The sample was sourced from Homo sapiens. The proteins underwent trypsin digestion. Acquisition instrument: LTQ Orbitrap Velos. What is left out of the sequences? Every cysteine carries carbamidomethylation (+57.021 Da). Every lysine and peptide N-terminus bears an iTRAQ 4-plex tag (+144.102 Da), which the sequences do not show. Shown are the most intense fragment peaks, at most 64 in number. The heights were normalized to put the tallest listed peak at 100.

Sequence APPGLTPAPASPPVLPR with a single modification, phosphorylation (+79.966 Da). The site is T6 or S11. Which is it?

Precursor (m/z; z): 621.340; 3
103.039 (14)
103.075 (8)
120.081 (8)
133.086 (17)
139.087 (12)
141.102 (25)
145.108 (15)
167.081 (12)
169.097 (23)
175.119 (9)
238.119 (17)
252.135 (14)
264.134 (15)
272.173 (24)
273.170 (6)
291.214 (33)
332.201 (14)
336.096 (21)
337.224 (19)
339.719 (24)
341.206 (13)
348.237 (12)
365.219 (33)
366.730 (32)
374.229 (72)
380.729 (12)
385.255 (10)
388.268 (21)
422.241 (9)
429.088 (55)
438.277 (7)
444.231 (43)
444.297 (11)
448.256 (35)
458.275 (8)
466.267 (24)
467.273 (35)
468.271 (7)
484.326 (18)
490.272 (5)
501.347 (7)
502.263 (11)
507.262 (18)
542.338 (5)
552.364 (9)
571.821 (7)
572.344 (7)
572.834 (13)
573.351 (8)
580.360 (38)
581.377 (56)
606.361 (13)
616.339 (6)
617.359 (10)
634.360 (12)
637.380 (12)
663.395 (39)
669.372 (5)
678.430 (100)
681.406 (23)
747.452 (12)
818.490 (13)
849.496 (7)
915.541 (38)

S11 is the site: APPGLTPAPAS(+79.97)PPVLPR. There is a fit between y9^2 at 507.262, b6 at 681.406 and b8 at 849.496 and S11, and none between y9^2 at 507.262, b6 at 681.406 and b8 at 849.496 and T6.

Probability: 99%
Marked peaks:
141.10	internal PA-28
145.11	whole tag
169.10	internal PA
175.12	y1
252.14	internal PPG
272.17	y2
336.10	internal PAS(+79.97)
339.72	y6^2
365.22	internal PPGL
374.23	y7-98^2
385.26	y3
458.28	y9-98^2
466.27	internal PPGLT
467.27	b4
484.33	y4
507.26	y9^2
552.36	a5
580.36	b5
581.38	y5
663.40	b6-18
678.43	y6
681.41	b6
747.45	y7-98
818.49	y8-98
849.50	b8
915.54	y9-98